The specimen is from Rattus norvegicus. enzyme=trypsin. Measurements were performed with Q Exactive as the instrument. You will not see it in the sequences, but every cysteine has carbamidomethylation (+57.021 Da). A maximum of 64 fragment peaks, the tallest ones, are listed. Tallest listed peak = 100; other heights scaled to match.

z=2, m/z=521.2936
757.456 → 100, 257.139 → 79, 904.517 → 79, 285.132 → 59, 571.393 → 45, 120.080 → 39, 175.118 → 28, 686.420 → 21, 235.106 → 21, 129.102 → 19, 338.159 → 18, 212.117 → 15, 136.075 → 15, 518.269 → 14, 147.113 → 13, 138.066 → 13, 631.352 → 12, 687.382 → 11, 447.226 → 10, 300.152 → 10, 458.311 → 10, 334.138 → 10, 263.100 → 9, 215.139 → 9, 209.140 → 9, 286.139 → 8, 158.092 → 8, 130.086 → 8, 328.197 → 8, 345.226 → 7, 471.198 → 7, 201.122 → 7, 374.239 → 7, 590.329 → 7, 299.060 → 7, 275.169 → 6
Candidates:
1) HFADIILGR (almost certain, 99%)
Molecular formula: C48H76N14O12 | Calculated mass: 1040.5767 Da | Backbone bonds with an ion: 7 of 8 | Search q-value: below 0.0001 | Protein match: ADP-ribosyl cyclase/cyclic ADP-ribose hydrolase 1 (Cd38, Q64244) | Location: 60-68 | Protein's organism: Rattus norvegicus | Neutral mass: 1040.573 Da
Explained peaks: 120.080: F immonium; 158.092: y1-17; 175.118: y1; 257.139: a2; 285.132: b2; 300.152: int. ADI; 328.197: y3-17; 334.138: int. FAD; 338.159: b3-18; 345.226: y3; 447.226: int. FADI; 458.311: y4; 471.198: b4; 571.393: y5; 686.420: y6; 757.456: y7; 904.517: y8